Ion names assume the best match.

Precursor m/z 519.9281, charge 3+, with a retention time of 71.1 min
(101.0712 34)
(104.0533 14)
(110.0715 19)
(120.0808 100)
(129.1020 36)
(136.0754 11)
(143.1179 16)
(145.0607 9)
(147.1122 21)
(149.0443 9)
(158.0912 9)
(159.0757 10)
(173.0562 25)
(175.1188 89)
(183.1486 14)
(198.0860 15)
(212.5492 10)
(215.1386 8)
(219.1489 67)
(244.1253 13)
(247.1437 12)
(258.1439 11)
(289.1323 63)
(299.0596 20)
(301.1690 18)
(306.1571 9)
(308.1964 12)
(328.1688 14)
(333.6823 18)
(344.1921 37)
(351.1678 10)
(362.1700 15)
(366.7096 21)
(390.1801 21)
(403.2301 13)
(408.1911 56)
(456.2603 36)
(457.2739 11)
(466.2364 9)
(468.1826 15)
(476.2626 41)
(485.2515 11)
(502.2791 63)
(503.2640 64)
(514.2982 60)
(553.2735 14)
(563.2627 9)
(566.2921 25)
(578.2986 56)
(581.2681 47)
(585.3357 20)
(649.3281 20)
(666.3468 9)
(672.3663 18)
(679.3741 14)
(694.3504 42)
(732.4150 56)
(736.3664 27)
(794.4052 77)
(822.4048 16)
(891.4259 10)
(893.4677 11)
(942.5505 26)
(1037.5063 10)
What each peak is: 101.0712 imm(Q), 104.0533 imm(M), 110.0715 imm(H), 129.1020 y1-H2O, 145.0607 a2, 147.1122 y1, 173.0562 b2, 344.1921 y4-CH4SO, 351.1678 y3, 390.1801 y4-H2O, 408.1911 y4, 457.2739 y5-CH4SO, 468.1826 b5, 514.2982 y6-CH4SO, 553.2735 a6, 563.2627 b6-H2O, 578.2986 y6, 581.2681 b6, 585.3357 y7-CH4SO, 649.3281 y7, 672.3663 y8-CH4SO, 694.3504 b7, 736.3664 y8, 822.4048 b8, 891.4259 b9-H2O, 1037.5063 b11
Proposed peptides: {"DGASHLIQSAGLGGM(+15.99)K": "secure, 99%"}
Chemical formula: C64H108N20O23S | Mass error: +0.5 ppm | Matched intensity: 39% | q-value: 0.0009 | Source protein: Solute carrier family 12 member 7 (Slc12a7, Q9WVL3) | Species: Mus musculus
Likely interfering peptide: FVDLYGAQK, 2+, precursor 520.77. Ions: 247.1437 b2, 362.1700 b3, 403.2301 y4, 566.2921 y5, 679.3741 y6, 794.4052 y7, 893.4677 y8

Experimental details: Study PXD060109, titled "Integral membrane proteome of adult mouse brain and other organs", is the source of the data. Sample origin: Mus musculus. The sample: genotype: wild type; material: heart; extract: integral membrane fraction (carbonate-extracted); time: adult. Protease: trypsin.